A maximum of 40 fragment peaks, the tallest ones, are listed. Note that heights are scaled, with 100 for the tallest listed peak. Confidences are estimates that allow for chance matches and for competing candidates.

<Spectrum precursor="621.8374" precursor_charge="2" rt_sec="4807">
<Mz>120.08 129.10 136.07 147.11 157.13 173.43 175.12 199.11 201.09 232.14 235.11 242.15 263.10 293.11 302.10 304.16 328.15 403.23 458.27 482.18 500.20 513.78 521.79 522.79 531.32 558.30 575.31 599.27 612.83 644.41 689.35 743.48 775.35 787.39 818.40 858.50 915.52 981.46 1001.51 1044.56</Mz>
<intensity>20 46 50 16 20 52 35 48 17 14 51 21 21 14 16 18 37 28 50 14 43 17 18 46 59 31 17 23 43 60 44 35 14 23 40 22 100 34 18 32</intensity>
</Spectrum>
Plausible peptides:
#1 [Formyl]-VAEGDVIKVER	90%
Modifications: formylation on the N-terminus; Elemental formula: C53H91N15O19; Explained intensity: 59%; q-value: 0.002; Order not shown by the fragments: none
Explained peaks:
y1 175.12
b2 199.11
int(AE) 201.09
int(EGD) 302.10
y2 304.16
b3 328.15
y3 403.23
y8++ 458.27
b5-H2O 482.18
b5 500.20
y9-H2O++ 513.78
y9++ 522.79
y4 531.32
y10++ 558.30
b6 599.27
parent-H2O++ 612.83
y5 644.41
y6 743.48
y7 858.50
y8 915.52
y9 1044.56

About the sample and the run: Proteins were cut into peptides with trypsin. For these measurements the instrument was Orbitrap Fusion.